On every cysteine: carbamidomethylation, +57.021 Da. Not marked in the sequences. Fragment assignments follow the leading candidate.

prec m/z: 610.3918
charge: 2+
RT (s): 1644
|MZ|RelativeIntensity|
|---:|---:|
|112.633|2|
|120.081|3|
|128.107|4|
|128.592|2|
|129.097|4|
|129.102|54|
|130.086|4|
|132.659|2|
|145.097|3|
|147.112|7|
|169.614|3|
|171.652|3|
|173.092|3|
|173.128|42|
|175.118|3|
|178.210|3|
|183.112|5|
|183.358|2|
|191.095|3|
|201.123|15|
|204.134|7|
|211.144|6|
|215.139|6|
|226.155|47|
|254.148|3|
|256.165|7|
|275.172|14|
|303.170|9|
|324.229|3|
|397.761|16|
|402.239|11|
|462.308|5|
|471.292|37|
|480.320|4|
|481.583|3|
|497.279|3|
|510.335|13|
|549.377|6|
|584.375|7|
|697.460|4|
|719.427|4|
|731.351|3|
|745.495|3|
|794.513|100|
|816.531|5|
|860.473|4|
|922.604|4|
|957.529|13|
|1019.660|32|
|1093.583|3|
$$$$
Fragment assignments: 129.10 y1-H2O, 130.09 y1-NH3, 147.11 y1, 173.13 a2, 183.11 b2-H2O, 201.12 b2, 204.13 y2, 211.14 internal-PL, 226.16 internal-PK, 275.17 y3, 324.23 internal-PLI, 397.76 y8++, 471.29 y5, 510.34 y10++, 549.38 internal-PKPLI, 584.38 y6, 697.46 y7, 794.51 y8, 922.60 y9, 1019.66 y10
Proposed sequence: TVPKPLIPVAGK
Posterior probability: 0.99
Lower-ranked matches: none in contention
Modified residues: none
Elemental formula: C58H102N14O14
Calculated monoisotopic mass: 1218.7700 Da
Matched intensity: 77%
Bond coverage: 9 of 11
Species: Flavobacterium johnsoniae
Specificity: one end was not made by the enzyme
Order taken from the database: T1-V2, P8-V9

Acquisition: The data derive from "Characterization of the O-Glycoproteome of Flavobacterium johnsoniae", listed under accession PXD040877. This one is from Flavobacterium johnsoniae UW101. Conditions of this sample: strain: UW101; extract: SDS-PAGE gel bands, trypsin digest. The proteins were cleaved with trypsin. Instrument used: Orbitrap Fusion Lumos.